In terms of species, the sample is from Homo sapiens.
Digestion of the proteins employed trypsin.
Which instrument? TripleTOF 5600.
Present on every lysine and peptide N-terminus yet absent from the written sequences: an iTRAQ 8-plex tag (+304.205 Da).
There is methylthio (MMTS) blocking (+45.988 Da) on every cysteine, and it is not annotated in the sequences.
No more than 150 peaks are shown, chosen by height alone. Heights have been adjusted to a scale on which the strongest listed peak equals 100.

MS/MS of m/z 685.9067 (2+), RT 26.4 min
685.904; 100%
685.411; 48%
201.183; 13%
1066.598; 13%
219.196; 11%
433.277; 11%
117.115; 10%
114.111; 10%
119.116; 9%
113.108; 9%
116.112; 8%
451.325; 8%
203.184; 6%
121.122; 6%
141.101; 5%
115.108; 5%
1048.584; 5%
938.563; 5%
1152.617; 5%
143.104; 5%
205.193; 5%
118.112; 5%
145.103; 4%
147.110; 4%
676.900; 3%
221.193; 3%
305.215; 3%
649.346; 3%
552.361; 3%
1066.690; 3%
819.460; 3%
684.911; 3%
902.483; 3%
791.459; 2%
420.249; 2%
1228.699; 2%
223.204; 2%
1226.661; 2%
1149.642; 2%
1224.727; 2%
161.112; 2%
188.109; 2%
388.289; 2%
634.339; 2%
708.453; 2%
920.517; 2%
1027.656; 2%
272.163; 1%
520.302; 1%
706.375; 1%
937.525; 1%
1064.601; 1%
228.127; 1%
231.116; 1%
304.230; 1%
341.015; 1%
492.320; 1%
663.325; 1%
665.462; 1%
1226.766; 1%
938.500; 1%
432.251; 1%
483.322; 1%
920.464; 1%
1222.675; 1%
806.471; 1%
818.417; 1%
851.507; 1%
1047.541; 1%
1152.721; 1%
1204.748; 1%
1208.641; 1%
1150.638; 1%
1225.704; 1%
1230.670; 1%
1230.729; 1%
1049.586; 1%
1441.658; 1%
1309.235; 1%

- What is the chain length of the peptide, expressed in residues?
  It has 7 residues.

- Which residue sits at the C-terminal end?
  Lysine [K].

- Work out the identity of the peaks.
  y1: 451.325
y2: 552.361
y3: 665.462
y5: 851.507
y6: 938.563
b1: 433.277
b2: 520.302
b3: 649.346
b4: 706.375
b5: 819.460
b6: 920.517
b6-H2O: 902.483
a2: 492.320
precursor-H2O++: 676.900
int GLT: 272.163
tag ion: 305.215
reporter ion: 113.108
reporter ion: 114.111
reporter ion: 115.108
reporter ion: 116.112
reporter ion: 117.115
reporter ion: 118.112
reporter ion: 119.116
reporter ion: 121.122

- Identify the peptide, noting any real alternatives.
  QSEGLTK
Conf.: almost certain, 99%

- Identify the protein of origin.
  B-cell receptor-associated protein 31 (BCAP31, P51572), residues 215 to 221.